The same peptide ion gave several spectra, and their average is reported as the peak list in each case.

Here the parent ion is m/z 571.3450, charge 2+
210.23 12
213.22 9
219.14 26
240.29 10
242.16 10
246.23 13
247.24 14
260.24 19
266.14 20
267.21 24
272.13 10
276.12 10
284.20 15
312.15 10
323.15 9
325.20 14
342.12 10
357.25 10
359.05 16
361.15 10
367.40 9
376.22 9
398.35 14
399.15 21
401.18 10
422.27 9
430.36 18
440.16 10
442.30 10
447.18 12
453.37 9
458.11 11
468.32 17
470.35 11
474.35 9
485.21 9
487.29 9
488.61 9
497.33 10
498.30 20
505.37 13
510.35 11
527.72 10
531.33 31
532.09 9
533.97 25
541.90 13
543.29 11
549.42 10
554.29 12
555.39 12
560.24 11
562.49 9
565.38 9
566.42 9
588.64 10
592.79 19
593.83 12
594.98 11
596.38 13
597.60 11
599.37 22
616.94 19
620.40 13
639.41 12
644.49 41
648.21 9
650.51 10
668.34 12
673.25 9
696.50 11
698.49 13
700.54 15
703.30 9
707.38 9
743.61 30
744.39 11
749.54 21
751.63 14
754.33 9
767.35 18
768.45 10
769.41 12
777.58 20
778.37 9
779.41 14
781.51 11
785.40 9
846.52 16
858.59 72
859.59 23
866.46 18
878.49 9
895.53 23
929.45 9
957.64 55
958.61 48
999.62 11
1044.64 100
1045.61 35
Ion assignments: y2 +IK 260.24 | y4 +GL 430.36 | y5 +T 531.33 | y6 +I 644.49 | y7 +V 743.61 | y8 +D 858.59 | y9 +V 957.64 | y10 +S 1044.64 | b3 +PSV 284.20 | b4 +D 399.15 | b5 +V 498.30 | b8 +ITG 769.41 | b3-H2O 266.14 | prec-H2O²⁺ 562.49 | y8 iso1 859.59 | y10 iso1 1045.61
ID: PSVDVITGLIK
Reliability: very high
Alternative assignments: -
PTMs: none
Monoisotopic mass: 1140.6754 Da
Species: Escherichia coli
Residues the ladder does not order: I10-K11

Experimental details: Sample: Escherichia coli. Fragmentation was carried out by HCD. Expect fragment mass errors of up to 0.5 m/z.